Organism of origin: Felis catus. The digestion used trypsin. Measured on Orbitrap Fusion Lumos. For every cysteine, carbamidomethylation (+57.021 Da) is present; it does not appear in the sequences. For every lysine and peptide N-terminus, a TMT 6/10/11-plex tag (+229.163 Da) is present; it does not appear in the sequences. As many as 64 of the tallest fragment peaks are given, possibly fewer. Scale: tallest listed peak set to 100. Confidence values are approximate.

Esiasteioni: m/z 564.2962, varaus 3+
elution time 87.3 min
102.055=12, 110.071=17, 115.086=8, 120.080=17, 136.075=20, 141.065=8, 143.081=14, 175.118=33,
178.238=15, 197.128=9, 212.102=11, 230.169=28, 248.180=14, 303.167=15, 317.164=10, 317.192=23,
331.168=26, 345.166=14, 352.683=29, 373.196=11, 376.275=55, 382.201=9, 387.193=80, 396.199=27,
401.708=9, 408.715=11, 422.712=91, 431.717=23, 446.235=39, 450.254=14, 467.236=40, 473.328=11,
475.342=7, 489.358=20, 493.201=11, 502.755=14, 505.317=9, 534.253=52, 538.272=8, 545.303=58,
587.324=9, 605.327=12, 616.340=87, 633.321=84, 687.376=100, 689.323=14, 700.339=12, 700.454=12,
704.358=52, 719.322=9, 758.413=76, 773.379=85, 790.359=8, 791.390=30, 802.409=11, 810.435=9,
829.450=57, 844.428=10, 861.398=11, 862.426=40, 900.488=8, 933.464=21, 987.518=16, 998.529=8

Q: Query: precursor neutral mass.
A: 1689.867 Da, obtained as 3 × (m/z − 1.00728).

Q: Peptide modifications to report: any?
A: The answer is no.

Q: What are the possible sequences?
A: CSGVASAAAAAVEAAR (99%)

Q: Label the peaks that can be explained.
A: imm(E) = 102.055, int(AA-CO) = 115.086, int(AA) = 143.081, y1+ = 175.118, intact tag = 230.169, y3+ = 317.192, y4+ = 446.235, b3+ = 534.253, y5+ = 545.303, a4+ = 605.327, y6+ = 616.340, b4+ = 633.321, y7+ = 687.376, b5+ = 704.358, y8+ = 758.413, b6-H2O+ = 773.379, b6+ = 791.390, y9+ = 829.450, b7+ = 862.426, y10+ = 900.488, b8+ = 933.464, y11+ = 987.518

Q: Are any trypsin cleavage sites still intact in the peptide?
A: Missed cleavages: none.